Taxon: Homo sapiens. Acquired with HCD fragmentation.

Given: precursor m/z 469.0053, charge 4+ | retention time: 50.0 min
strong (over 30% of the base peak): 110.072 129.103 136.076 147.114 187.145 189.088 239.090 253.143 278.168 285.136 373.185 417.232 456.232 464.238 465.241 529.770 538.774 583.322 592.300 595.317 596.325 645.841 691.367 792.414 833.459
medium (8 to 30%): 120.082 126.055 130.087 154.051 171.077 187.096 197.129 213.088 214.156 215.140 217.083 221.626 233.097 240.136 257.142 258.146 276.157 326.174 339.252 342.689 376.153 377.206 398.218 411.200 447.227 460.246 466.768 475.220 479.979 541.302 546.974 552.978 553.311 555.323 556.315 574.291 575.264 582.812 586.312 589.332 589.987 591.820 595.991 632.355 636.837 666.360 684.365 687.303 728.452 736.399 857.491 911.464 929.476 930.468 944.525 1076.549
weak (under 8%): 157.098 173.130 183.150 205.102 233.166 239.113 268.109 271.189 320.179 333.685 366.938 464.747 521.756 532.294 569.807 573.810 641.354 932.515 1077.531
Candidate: SERPLTLFHTVQSTEK
P(correct): 99%
Mods: none
Formula: C82H133N23O27
Monoisotopic mass: 1871.9741 Da
Cleavages seen: 14 of 15
Protein match: Rho GTPase-activating protein 26 (ARHGAP26, Q9UNA1)
Organism: Homo sapiens
Ions assigned: b5 (583.322), y7 (792.414), immonium H (110.072), b3 (373.185), y8^2 (465.241), y8-H2O^2 (456.232), y11^2 (645.841), y4 (464.238), y9-H2O^2 (529.770), y1-H2O (129.103), a2 (189.088), internal FH (285.136), internal LT-CO (187.145), y9^2 (538.774), y15^3+i (596.325), y1 (147.114), y10^2 (595.317), y6 (691.367), y5 (592.300), b10-H2O^2 (582.812), y8 (929.476), immonium F (120.082), y14^3+i (553.311), y1-NH3 (130.087), b6-H2O (666.360), b6 (684.365), y5-NH3 (575.264), internal LT-H2O (197.129), y14^3 (552.978), y2-H2O (258.146), y15^3 (595.991), b2 (217.083), b10^2 (591.820), y5-H2O (574.291), y2 (276.157), internal LT (215.140), b3^2 (187.096), b9^2 (541.302), y3 (377.206), y11-H2O^2 (636.837), y10-H2O^2 (586.312), b11-H2O^2 (632.355), y9 (1076.549), b6^2 (342.689), b8 (944.525), internal LFH (398.218), internal FH-CO (257.142), y8-H2O (911.464), internal HT (239.113), b11^2 (641.354), precursor-NH3^4 (464.747), b9-H2O^2 (532.294), b6-H2O^2 (333.685)